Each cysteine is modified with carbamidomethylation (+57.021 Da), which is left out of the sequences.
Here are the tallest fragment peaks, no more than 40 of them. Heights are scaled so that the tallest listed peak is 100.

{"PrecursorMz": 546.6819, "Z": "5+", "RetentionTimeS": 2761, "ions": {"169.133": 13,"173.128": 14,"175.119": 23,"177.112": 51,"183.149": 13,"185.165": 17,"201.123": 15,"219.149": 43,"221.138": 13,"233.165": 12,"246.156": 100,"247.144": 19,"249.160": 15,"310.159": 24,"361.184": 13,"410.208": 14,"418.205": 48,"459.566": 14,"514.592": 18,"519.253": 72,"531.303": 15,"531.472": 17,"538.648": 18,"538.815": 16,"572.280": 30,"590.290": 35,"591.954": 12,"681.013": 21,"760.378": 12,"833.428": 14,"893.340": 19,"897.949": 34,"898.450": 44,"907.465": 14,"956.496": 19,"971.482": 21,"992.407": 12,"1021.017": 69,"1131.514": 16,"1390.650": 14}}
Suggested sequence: VFYLKMKGDYYRYLAEVATGDAR [90%]
Modifications: none
Formula: C126H189N31O35S
Calculated monoisotopic mass: 2728.3683 Da
Error: +1.8 ppm
Cleavages seen: 10 of 22
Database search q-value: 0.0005
Protein: 14-3-3 protein zeta (14-3-3zeta, P29310)
Protein positions: 119-141
Taxon: Drosophila melanogaster
Neutral mass: 2728.373 Da
Residues the ladder does not order: V1-F2, L4-A15
Labelled peaks: 175.119 (y1) | 246.156 (y2) | 361.184 (y3) | 418.205 (y4) | 519.253 (y5) | 590.290 (y6) | 247.144 (b2) | 410.208 (b3) | 956.496 (b15++) | 1021.017 (b16++) | 681.013 (b16+++) | 572.280 (y6-H2O) | 219.149 (a2)

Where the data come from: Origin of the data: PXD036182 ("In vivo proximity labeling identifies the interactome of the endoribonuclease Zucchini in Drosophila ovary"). Sample source (organism): Drosophila melanogaster. Recorded for this sample: material: ovary; genotype: transgenic Zucchini-TurboID; treatment: bait: Zucchini-TurboID; extract: streptavidin-enriched biotinylated peptides. The proteins were cleaved with trypsin. Spectra from Orbitrap Eclipse, fragmentation method HCD.